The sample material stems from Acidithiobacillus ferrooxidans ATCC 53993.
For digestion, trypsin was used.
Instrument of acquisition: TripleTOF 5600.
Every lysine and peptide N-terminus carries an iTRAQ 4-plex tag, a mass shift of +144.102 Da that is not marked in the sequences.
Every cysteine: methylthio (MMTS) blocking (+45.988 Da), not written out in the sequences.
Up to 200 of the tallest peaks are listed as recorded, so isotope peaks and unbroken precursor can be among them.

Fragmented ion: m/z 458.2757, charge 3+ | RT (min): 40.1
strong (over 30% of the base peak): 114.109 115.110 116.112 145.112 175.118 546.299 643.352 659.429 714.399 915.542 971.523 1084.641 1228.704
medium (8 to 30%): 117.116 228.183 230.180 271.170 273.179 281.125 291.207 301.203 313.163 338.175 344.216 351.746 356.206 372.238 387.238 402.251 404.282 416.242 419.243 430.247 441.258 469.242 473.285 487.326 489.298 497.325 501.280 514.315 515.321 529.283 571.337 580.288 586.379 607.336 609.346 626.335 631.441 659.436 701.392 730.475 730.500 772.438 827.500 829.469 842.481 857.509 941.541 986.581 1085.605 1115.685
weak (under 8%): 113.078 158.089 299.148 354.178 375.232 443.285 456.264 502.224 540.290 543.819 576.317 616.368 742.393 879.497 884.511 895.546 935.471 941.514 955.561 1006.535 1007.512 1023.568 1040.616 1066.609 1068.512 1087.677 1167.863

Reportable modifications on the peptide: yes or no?
Negative.

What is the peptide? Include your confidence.
LEKAPGGSGLR (prob. 0.99)

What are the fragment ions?
114.109 -> tag reporter, 115.110 -> tag reporter, 116.112 -> tag reporter, 117.116 -> tag reporter, 158.089 -> y1-NH3, 175.118 -> y1, 387.238 -> b2, 469.242 -> int. PGGSGL, 473.285 -> int. EKA, 529.283 -> y6-NH3, 546.299 -> y6, 626.335 -> y7-NH3, 631.441 -> a3, 643.352 -> y7, 659.436 -> b3, 714.399 -> y8, 730.475 -> b4, 986.581 -> y9, 1085.605 -> b9

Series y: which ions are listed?
y1, y6, y7, y8 and y9.

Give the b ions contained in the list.
b2, b3, b4 and b9.

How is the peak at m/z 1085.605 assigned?
m/z 1085.605: b9, the first 9 residues (LEKAPGGSG), charge 1+.